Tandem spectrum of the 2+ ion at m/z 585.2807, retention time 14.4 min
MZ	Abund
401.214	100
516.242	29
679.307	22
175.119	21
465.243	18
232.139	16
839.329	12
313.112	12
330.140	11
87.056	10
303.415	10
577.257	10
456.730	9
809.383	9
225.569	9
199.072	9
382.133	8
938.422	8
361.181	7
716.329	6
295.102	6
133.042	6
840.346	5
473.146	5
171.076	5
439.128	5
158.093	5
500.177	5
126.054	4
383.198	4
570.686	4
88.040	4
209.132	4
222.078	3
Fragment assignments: y1 (175.12), y2 (232.14), y3 (361.18), y5 (577.26), y8++ (465.24), b7 (809.38), b8 (938.42), y1-NH3 (158.09), y6-NH3 (716.33), y8-NH3++ (456.73)
Candidate peptides:
  (pyro)-QEPVRSEEGR: very high, 99%
Modified residues: cyclisation to pyroglutamate on the N-terminus
Monoisotopic mass: 1168.5473 Da
Mass error: -0.4 ppm
Matched intensity: 27%
Backbone bonds with an ion: 5 of 9

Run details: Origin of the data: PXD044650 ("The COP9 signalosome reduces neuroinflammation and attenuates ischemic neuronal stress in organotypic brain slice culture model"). Organism: Mus musculus. Protein cleavage by trypsin. Instrument: Q Exactive HF.